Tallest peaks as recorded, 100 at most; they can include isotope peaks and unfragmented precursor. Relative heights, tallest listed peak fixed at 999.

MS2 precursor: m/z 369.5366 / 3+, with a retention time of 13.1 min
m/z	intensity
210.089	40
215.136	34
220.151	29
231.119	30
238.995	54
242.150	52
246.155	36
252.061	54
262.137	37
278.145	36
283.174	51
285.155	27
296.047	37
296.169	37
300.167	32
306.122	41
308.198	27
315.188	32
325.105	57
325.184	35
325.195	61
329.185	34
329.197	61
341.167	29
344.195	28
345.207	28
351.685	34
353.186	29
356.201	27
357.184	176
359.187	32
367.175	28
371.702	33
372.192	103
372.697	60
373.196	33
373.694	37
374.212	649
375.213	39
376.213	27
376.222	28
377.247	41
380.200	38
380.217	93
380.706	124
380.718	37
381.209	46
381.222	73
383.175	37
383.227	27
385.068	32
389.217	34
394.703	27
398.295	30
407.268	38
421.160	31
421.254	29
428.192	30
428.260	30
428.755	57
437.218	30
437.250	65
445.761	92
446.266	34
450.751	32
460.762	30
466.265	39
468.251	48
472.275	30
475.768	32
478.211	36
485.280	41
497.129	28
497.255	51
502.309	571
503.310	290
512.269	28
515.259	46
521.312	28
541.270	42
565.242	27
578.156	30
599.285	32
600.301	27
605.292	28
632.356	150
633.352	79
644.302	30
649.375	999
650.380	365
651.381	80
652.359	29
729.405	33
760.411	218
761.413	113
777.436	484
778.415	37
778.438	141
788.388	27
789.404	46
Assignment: SEIQFKQAR, probability 0.99
PTMs: none; Formula: C48H79N15O15; Calculated monoisotopic mass: 1105.5880 Da; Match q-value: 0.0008; Protein's organism: Cicer arietinum; Precursor neutral mass: 1105.588 Da; Order not fixed by the main ion series: S1-E2, A8-R9
Peak identities: 649.375 y5+; 374.212 y3+; 502.309 y4+; 777.436 y6+; 650.380 y5+ iso1; 503.310 y4+ iso1; 760.411 y6-NH3+; 357.184 y3-NH3+; 632.356 y5-NH3+; 778.438 y6+ iso1; 380.706 y6-NH3++; 761.413 y6-NH3+ iso1; 445.761 y7++; 651.381 y5+ iso2; 437.250 y7-NH3++; 325.195 y5++; 242.150 int IQ; 381.209 y6-NH3++ iso1; 485.280 y4-NH3+; 375.213 y3+ iso1; 246.155 y2+; 446.266 y7++ iso1; 389.217 y6++; 605.292 b5+; 356.201 y3-H2O+

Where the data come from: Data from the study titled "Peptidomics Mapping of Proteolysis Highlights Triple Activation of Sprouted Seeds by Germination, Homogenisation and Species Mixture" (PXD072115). Tandem mass spectra were obtained on timsTOF Pro.